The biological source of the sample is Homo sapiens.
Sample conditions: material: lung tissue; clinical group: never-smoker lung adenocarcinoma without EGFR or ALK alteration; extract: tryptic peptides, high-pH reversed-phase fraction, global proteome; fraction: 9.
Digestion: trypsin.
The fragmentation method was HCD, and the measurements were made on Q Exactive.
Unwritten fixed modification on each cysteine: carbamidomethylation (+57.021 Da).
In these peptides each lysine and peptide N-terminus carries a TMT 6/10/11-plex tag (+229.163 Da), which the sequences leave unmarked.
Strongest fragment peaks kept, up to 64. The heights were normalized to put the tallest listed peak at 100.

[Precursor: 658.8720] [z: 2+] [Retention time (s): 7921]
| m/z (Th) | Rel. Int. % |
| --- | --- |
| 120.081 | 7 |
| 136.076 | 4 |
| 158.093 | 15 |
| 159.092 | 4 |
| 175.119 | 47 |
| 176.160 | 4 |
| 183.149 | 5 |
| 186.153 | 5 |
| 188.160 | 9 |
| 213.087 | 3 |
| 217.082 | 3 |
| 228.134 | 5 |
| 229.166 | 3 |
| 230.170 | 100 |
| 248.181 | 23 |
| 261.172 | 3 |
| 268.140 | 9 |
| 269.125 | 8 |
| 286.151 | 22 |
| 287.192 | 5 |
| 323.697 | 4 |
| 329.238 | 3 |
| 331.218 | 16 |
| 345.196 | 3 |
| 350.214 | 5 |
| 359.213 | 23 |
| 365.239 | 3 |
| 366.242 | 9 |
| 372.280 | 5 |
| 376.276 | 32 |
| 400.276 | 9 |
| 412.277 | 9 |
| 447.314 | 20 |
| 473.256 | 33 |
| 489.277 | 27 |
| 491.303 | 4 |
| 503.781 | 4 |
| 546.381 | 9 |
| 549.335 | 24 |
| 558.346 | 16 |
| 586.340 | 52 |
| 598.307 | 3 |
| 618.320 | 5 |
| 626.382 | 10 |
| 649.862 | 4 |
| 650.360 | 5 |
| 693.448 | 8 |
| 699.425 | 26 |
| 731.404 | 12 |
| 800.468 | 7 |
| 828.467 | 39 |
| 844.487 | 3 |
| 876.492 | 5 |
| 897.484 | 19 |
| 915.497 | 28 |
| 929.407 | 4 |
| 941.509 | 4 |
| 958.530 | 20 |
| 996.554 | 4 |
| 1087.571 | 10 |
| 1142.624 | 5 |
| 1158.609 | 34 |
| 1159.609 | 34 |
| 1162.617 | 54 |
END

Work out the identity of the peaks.
175.119 = y1 +R | 489.277 = y4 +SVQ | 618.320 = y5 +E | 731.404 = y6 +L | 844.487 = y7 +L | 958.530 = y8 +N | 359.213 = b1 +E | 473.256 = b2 +N | 586.340 = b3 +L | 699.425 = b4 +L | 828.467 = b5 +E | 915.497 = b6 +S | 1142.624 = b8 +VQ | 158.093 = y1-NH3 | 286.151 = y2-NH3 | 941.509 = y8-NH3 | 897.484 = b6-H2O | 996.554 = b7-H2O | 331.218 = a1 | 558.346 = a3 | 800.468 = a5 | 649.862 = precursor-H2O^2 | 650.360 = precursor-NH3^2 | 217.082 = internal-ES | 228.134 = internal-NL | 230.170 = cleaved tag

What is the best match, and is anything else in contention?
ENLLESVQR (very strong)

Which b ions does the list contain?
b1, b2, b3, b4, b5, b6 and b8.